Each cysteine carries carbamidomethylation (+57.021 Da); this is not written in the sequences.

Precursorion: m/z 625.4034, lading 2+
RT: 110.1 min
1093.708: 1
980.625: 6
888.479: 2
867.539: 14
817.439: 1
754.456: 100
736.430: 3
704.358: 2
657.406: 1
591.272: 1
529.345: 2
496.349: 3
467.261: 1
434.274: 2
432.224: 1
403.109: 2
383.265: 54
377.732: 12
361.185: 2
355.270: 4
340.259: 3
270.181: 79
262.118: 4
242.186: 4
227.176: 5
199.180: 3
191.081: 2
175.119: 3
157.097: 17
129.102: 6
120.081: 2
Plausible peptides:
1. [Carbamyl]-LLLIPQGAILR (very high, 99%)
Precursor mass error: +0.4 ppm; Share of listed intensity explained: 94%; Bond coverage: 7 of 10; Protein's organism: Homo sapiens; Precursor neutral mass: 1248.792 Da; Order not fixed by the main ion series: G7-L10
Annotation: 129.102 = a1, 157.097 = b1, 175.119 = y1, 199.180 = LL-CO internal, 227.176 = LL internal, 242.186 = a2, 270.181 = b2, 340.259 = LLI internal, 355.270 = a3, 377.732 = y7++, 383.265 = b3, 434.274 = y8++, 467.261 = PQGAI internal, 496.349 = b4, 529.345 = y5, 657.406 = y6, 754.456 = y7, 867.539 = y8, 980.625 = y9, 1093.708 = y10

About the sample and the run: Sample from Homo sapiens. Digestion protease: trypsin. Fragment ions were generated by HCD.